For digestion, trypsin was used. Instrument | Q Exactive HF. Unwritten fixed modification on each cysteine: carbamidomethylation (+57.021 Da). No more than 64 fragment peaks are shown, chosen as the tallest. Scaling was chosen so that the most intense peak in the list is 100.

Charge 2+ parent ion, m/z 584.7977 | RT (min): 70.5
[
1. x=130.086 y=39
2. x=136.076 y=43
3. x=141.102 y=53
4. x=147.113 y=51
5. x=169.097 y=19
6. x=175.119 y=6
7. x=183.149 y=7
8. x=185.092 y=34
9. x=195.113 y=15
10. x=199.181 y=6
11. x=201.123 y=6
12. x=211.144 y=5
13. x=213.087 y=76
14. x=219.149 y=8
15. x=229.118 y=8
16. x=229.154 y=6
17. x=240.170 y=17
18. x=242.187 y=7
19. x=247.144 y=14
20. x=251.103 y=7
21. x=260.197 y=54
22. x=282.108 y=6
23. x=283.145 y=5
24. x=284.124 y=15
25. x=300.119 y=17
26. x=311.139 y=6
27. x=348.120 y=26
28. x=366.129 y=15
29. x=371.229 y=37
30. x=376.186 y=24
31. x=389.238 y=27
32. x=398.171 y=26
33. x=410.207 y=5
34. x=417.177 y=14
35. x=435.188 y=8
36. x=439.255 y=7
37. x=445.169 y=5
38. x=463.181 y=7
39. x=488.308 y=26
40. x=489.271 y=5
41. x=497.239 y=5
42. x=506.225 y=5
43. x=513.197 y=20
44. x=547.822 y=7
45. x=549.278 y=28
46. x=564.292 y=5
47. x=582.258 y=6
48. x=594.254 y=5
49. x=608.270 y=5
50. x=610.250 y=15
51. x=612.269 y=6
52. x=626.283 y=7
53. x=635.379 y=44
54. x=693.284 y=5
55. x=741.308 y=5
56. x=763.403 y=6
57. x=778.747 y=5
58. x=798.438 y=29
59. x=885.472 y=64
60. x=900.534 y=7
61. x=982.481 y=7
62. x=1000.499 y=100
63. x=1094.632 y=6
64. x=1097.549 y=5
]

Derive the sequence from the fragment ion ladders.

For precursor m/z 584.7977 and charge 2+: neutral mass 1167.581 Da.

y ions read from the C-terminal end; the starting point is water plus a proton (19.018):
y1 147.113: +128.095 = K
y2 260.197: +113.084 = L/I
y3 389.238: +129.041 = E
y4 488.308: +99.070 = V
y5 635.379: +147.071 = F
y6 798.438: +163.059 = Y
y7 885.472: +87.034 = S
y8 1000.499: +115.027 = D
y9 1097.549: +97.050 = P
Last y ion to whole peptide (MH+): 71.04 = A

b ladder, read from the N-terminal end, beginning with a proton (1.007):
b2 169.097: +168.090 = a gap, perhaps A + P
b3 284.124: +115.027 = D

The matched sequence, APDSYFVELK, has a theoretical mass of 1167.581 Da. Telling L from I takes more than these masses.

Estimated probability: 99%
Fragment annotation: y1-NH3 (130.086), Imm-Y (136.076), a2 (141.102), y1 (147.113), b2 (169.097), PD-CO internal (185.092), VE-CO internal (201.123), PD internal (213.087), FV-CO internal (219.149), VE internal (229.118), y2-H2O (242.187), FV internal (247.144), SY internal (251.103), y2 (260.197), PDS-H2O internal (282.108), YF-CO internal (283.145), b3 (284.124), PDS internal (300.119), YF internal (311.139), DSY-H2O internal (348.120), DSY internal (366.129), y3-H2O (371.229), FVE internal (376.186), y3 (389.238), SYF internal (398.171), YFV internal (410.207), PDSY internal (463.181), y4 (488.308), FVEL internal (489.271), SYFV internal (497.239), DSYF internal (513.197), y9^2 (549.278), PDSYF internal (610.250), y5 (635.379), y6 (798.438), y7 (885.472), y8-H2O (982.481), y8 (1000.499), y9 (1097.549)